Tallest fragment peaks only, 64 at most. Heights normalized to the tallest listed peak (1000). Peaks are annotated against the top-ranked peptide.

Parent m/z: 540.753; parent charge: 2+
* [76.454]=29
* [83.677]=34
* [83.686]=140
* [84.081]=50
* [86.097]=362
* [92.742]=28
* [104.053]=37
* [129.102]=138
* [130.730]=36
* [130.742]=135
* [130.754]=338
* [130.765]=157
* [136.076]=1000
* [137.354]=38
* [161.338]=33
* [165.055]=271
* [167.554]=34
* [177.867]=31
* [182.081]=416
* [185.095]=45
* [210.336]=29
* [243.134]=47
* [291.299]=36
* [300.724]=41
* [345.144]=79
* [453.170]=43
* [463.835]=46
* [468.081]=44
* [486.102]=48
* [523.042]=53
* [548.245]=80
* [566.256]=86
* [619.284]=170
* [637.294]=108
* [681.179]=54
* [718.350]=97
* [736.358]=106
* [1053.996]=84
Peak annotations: 182.081 y1, 345.144 y2, 453.170 b4, 566.256 b5, 637.294 b6, 736.358 b7, 548.245 b5-H2O, 619.284 b6-H2O, 718.350 b7-H2O, 86.097 imm L/I, 136.076 imm Y
Call: EEGHLAVYY (confidence 0.99)
PTMs: none
Elemental formula: C50H69N11O16
Bond coverage: 5 of 8
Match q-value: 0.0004
Protein match: Erlin-1 (ERLIN1, O75477)
Organism: Homo sapiens
Neutral mass: 1079.491 Da

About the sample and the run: The sample analysed here came from Homo sapiens. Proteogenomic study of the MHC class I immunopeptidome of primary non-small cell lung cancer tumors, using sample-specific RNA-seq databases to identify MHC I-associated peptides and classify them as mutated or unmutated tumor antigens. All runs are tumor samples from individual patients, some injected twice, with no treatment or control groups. The samples were not digested with a protease. The mass spectrometer used for acquisition was orbitrap.